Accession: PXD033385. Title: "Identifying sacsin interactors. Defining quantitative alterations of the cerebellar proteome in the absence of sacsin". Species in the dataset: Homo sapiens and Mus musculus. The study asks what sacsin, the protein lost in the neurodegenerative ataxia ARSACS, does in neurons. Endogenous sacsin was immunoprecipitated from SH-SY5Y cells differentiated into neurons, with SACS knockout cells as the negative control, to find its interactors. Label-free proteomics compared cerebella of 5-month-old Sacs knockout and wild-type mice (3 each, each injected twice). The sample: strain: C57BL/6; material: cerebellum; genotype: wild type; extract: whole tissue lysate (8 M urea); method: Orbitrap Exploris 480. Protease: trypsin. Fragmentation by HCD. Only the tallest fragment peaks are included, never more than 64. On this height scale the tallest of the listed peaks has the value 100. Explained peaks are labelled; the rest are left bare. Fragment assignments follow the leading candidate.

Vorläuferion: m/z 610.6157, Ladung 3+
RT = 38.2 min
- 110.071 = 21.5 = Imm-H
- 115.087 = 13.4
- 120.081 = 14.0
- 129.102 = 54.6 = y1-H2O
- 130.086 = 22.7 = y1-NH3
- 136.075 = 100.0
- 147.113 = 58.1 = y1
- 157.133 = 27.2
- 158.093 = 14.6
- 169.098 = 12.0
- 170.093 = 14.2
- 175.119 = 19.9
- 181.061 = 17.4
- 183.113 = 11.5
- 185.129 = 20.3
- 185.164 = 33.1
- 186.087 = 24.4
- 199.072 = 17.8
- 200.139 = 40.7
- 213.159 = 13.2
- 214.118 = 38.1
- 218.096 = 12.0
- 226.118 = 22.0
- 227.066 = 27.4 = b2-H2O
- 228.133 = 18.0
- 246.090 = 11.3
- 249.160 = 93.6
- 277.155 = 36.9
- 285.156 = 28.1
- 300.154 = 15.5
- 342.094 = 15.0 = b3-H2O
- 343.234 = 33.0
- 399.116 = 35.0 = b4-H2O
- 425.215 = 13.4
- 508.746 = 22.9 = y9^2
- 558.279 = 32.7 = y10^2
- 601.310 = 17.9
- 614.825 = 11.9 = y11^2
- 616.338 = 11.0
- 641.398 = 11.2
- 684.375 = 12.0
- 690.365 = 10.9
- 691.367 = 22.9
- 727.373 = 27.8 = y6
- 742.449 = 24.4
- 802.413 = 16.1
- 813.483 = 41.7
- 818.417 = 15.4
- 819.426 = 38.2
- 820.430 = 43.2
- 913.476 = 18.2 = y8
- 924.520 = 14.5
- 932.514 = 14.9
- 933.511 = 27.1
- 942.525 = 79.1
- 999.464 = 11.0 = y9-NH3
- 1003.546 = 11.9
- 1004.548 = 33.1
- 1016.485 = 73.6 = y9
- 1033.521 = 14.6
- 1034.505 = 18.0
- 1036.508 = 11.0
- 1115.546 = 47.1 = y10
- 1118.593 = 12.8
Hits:
  EDDGANIVCSVNHESLK 90%
Chemical formula: C74H120N22O30S
Mass error: -0.5 ppm
Share of listed intensity explained: 28%
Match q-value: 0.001
Species: Mus musculus